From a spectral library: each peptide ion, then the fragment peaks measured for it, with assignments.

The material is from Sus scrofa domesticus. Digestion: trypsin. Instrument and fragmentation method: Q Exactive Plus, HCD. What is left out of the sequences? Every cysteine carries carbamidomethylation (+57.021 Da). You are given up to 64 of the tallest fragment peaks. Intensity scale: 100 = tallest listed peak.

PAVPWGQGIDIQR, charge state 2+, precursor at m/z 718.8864
110.07,2%
120.08,2%
125.07,6%
129.10,2%
129.96,4%
130.07,2%
130.09,1%
136.08,3%
141.10,18% <a2>
147.11,2%
159.09,8% <Imm-W>
159.11,1%
169.10,100% <b2>
169.13,5% <int VP-CO>
170.06,2%
171.11,3% <int AV>
175.12,6% <y1>
186.12,2%
197.13,3% <int VP>
228.10,2%
240.17,3% <a3>
252.11,1%
256.14,11% <int PW-CO>
268.17,26% <b3>
271.14,1%
284.14,16% <int PW>
285.16,5%
303.18,3% <y2>
326.17,1%
341.16,3% <int PWG>
356.23,1%
358.19,1%
365.22,2% <b4>
416.26,14% <y3>
469.22,4% <int PWGQ>
489.28,2%
528.27,3% <y9-NH3^2>
531.29,5% <y4>
585.31,30% <y10^2>
626.34,4%
634.84,4% <y11^2>
644.37,2% <y5>
701.39,12% <y6>
713.87,5%
754.35,2%
796.43,1%
812.42,2% <y7-NH3>
829.45,4% <y7>
840.47,2%
869.44,2% <y8-NH3>
886.47,31% <y8>
1072.55,14% <y9>
1090.54,2%
1101.58,1%
1102.58,2%
1151.60,1% <y10-H2O>
1152.58,3% <y10-NH3>
1169.61,74% <y10>
1230.62,1%
1231.62,2%
1268.67,3% <y11>
1339.71,2% <y12>
1426.75,3%
1427.75,4%
Confidence: 0.99

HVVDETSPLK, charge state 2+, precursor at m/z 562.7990
104.05,4%
110.07,74% <Imm-H>
110.08,2%
116.07,3%
129.10,32% <y1-H2O>
130.09,14% <y1-NH3>
136.08,4%
138.07,6%
147.11,25% <y1>
161.09,3%
164.12,6%
173.09,6%
175.12,9%
183.11,2%
183.15,5% <int PL-CO>
192.11,4%
200.14,8%
201.09,4%
209.14,100% <a2>
209.15,3%
211.14,3% <int PL>
228.13,5%
234.15,4%
237.13,66% <b2>
273.13,4%
301.13,6%
318.19,11% <b3-H2O>
336.20,7% <b3>
339.24,4% <y3-H2O>
352.14,3%
357.25,37% <y3>
361.20,3%
362.20,5%
366.67,3%
389.24,2%
406.91,2%
415.14,3%
436.24,2%
444.28,11% <y4>
451.23,7% <b4>
455.08,3%
456.08,4%
462.70,3%
500.64,2%
545.33,7% <y5>
553.75,5%
580.27,5% <b5>
646.31,3%
674.37,9% <y6>
681.32,3% <b6>
732.33,8%
750.34,17% <b7-H2O>
768.35,14% <b7>
789.40,12% <y7>
793.35,3%
810.39,10%
836.42,3%
860.39,3%
870.45,3% <y8-H2O>
888.47,86% <y8>
950.48,3%
978.48,5% <b9>
987.53,25% <y9>
1152.34,3%
Confidence: 0.99

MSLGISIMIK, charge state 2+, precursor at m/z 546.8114
104.05,87% <Imm-M>
105.07,3%
106.84,3%
110.07,3%
120.08,9%
129.10,12% <y1-H2O>
130.09,7% <y1-NH3>
136.08,3%
143.08,4%
143.12,4% <int LG-CO>
146.06,41%
147.11,23% <y1>
171.11,5% <int LG>
173.13,24% <int SL-CO>
174.06,6%
183.11,4% <int SL-H2O>
191.08,64% <a2>
201.07,23% <b2-H2O>
201.12,16% <int SL>
216.10,4%
217.14,7% <int IM-CO>
219.08,50% <b2>
240.13,4% <int SLG-H2O>
245.13,8% <int IM>
258.14,15% <int SLG>
260.20,21% <y2>
286.16,4%
287.14,7%
314.15,26% <b3-H2O>
332.16,16% <b3>
343.23,4%
353.22,17%
371.17,5% <b4-H2O>
371.23,13% <int SLGI>
389.18,10% <b4>
391.24,33% <y3>
415.16,4%
422.24,3%
426.27,3%
427.24,5%
440.25,8%
445.25,7% <int ISIM>
466.30,5%
474.27,7% <a5>
484.26,19% <b5-H2O>
484.31,4%
502.27,14% <b5>
504.32,13% <y4>
535.32,3%
571.29,6% <b6-H2O>
587.36,5%
589.30,3% <b6>
591.35,47% <y5>
597.34,10%
615.35,9%
639.34,4%
684.37,4% <b7-H2O>
702.38,4% <b7>
704.44,19% <y6>
761.46,100% <y7>
764.43,4%
874.54,51% <y8>
943.56,5% <y9-H2O>
961.57,49% <y9>
Confidence: 0.99